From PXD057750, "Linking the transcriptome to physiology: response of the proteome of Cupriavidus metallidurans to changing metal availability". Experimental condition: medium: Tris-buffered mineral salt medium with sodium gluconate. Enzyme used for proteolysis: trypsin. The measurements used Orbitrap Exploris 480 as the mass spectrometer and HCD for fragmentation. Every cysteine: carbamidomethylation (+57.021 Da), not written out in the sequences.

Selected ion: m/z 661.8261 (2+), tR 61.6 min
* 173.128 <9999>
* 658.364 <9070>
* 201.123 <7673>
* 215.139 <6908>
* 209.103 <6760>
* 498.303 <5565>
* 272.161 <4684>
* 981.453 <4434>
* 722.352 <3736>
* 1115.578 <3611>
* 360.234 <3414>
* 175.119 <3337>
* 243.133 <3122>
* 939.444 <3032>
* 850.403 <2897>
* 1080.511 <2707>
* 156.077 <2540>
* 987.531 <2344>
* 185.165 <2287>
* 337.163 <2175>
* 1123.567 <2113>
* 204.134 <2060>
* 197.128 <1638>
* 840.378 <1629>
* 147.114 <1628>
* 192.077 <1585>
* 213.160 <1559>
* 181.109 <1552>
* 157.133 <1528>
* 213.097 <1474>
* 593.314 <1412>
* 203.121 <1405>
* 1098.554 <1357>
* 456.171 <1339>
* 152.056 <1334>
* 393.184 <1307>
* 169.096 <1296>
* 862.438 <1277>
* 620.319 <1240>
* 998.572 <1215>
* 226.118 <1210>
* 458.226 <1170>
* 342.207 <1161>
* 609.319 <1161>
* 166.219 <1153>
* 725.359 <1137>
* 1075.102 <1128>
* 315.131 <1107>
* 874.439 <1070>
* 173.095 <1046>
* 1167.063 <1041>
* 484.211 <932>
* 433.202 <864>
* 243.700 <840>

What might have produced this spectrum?
EIVMQETVMSR - very high

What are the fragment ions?
215.139: a2
981.453: y8
722.352: y6
175.119: y1
243.133: b2
850.403: y7
1080.511: y9
593.314: y5
393.184: y3
458.226: QETV internal
342.207: b3

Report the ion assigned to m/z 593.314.
The annotation at m/z 593.314 is y5, which stands for the last 5 residues (TVMSR), charge 1+.